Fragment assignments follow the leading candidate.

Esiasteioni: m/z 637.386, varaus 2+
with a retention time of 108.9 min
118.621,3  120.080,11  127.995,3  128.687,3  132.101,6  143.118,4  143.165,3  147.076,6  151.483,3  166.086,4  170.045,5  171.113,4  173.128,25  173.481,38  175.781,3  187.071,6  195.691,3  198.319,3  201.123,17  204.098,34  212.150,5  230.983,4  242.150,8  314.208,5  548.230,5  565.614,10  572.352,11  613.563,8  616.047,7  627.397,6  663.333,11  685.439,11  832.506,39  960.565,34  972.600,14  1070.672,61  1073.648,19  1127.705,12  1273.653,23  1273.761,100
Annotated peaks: y1 147.076; y2 204.098; y5 572.352; y6 685.439; y7 832.506; y8 960.565; y9 1073.648; b2 201.123; b3 314.208; b9 1070.672; b10 1127.705; y2-NH3 187.071; a2 173.128; p 1273.761; internal LQ 242.150; immonium F 120.080
Sequences that fit: {"SLLQFLRLVGQ": 0.99}
Mods: none
Chemical formula: C59H100N16O15
Monoisotopic mass: 1272.7554 Da
Cleavages seen: 7 of 10
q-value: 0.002
Organism: Homo sapiens
Neutral mass: 1272.757 Da

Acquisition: Sample origin: Homo sapiens. Conditions of this sample: run type: fraction series; strain: SK-N-MC expressing HLA-A*02:01; material: cells; health: Ewing sarcoma; treatment: untreated; extract: HLA class I peptides (bb7.2 immunoprecipitation); fraction: 8. Was there a digestion step? No, the peptides were measured without protease treatment. Measurements were performed with Orbitrap Fusion as the instrument.